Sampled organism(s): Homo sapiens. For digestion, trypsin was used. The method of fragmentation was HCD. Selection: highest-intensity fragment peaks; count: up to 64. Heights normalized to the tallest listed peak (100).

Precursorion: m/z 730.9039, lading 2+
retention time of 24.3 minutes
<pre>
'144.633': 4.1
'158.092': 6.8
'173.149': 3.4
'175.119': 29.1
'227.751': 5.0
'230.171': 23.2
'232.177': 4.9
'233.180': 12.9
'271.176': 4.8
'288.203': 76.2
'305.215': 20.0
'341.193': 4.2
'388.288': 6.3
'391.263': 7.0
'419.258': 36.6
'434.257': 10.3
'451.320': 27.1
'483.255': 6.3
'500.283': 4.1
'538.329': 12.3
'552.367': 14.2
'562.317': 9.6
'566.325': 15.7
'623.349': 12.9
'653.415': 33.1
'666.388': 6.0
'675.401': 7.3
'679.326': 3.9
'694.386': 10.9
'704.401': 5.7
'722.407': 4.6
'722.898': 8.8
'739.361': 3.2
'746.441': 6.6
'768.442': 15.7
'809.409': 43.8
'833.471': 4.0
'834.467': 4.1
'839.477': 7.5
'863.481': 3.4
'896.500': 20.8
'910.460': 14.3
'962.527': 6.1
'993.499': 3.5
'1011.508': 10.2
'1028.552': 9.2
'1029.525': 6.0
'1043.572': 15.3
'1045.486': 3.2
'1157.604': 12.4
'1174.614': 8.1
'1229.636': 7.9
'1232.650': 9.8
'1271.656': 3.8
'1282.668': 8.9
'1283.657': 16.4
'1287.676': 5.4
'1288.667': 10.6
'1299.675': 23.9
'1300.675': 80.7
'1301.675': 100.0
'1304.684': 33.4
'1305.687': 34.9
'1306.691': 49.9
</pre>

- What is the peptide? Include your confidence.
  {"[TMTpro]-EQLASQPDLR": "99%"}

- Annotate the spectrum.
  y2 288.203, y1 175.119, whole tag 305.215, b1 434.257, b2 562.317, b3 675.401, y1-17 158.092, b4 746.441, y4-17 483.255, y2-17 271.176, b5 iso1 834.467, y4 500.283, b5 833.471